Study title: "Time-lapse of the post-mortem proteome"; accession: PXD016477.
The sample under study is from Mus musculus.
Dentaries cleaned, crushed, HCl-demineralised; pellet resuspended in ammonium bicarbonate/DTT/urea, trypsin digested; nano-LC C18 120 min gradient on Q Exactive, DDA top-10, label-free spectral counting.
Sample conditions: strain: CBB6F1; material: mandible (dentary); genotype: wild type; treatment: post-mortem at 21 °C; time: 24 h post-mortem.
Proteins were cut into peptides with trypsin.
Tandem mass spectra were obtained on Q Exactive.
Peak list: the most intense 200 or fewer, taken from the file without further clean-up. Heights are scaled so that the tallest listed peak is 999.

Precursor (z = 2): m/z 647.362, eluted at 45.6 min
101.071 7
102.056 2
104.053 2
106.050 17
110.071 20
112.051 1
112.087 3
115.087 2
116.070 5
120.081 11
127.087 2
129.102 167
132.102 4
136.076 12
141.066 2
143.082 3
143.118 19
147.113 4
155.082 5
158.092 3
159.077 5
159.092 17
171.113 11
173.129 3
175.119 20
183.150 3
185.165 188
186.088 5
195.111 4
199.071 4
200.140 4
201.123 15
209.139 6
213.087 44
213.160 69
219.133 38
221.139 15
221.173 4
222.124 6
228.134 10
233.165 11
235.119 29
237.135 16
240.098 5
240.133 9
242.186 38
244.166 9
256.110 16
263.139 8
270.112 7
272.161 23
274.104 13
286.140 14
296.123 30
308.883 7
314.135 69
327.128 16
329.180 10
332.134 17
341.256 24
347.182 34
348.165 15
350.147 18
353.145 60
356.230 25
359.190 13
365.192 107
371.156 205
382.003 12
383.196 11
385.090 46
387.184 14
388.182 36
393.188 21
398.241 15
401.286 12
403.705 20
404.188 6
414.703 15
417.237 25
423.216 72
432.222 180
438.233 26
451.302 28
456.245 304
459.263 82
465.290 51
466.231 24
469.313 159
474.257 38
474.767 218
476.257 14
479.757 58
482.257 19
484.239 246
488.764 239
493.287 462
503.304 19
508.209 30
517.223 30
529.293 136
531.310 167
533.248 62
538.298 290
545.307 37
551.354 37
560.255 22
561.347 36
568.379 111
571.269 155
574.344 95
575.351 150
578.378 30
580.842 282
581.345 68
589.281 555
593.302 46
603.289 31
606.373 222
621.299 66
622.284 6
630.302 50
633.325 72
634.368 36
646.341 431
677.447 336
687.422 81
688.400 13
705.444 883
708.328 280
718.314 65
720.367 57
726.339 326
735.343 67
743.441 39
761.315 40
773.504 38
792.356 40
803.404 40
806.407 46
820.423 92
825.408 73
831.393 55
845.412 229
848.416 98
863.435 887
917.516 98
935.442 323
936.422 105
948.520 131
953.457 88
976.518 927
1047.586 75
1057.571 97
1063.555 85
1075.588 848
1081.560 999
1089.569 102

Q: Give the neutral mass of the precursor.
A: Evaluating 2 × (m/z − 1.00728) gives 1292.709 Da.

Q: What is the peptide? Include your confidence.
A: VLKQVHPDTGIS
Estimated confidence: 99%

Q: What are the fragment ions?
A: 106.050 -> y1, 219.133 -> y2, 589.281 -> y6, 726.339 -> y7, 825.408 -> y8, 953.457 -> y9, 1081.560 -> y10, 213.160 -> b2, 341.256 -> b3, 469.313 -> b4, 568.379 -> b5, 705.444 -> b6, 917.516 -> b8, 459.263 -> b8 2+, 1075.588 -> b10, 538.298 -> b10 2+, 201.123 -> y2-H2O, 359.190 -> y4-H2O, 571.269 -> y6-H2O, 708.328 -> y7-H2O, 1063.555 -> y10-H2O, 451.302 -> b4-H2O, 551.354 -> b5-NH3, 687.422 -> b6-H2O, 1057.571 -> b10-H2O, 529.293 -> b10-H2O 2+, 185.165 -> a2, 677.447 -> a6, 1047.586 -> a10, 141.066 -> TG-H2O internal, 143.118 -> GI-CO internal, 159.077 -> TG internal, 171.113 -> GI internal, 200.140 -> QV-CO internal, 209.139 -> VH-CO internal, 213.087 -> PD internal, 228.134 -> QV internal, 235.119 -> HP internal, 237.135 -> VH internal, 242.186 -> LK internal, 272.161 -> TGI internal, 274.104 -> DTG internal, 296.123 -> PDT-H2O internal, 314.135 -> PDT internal, 350.147 -> HPD internal, 356.230 -> KQV internal, 365.192 -> QVH internal, 371.156 -> PDTG internal, 387.184 -> DTGI internal, 484.239 -> PDTGI internal, 493.287 -> KQVH internal, 101.071 -> immonium Q, 110.071 -> immonium H

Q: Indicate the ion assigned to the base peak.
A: mz=1081.560; ion=y10; description=the last 10 residues (KQVHPDTGIS), charge 1+

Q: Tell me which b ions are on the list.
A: b2, b3, b4, b5, b6, b8 and b10.

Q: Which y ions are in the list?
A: y1, y2, y6, y7, y8, y9 and y10.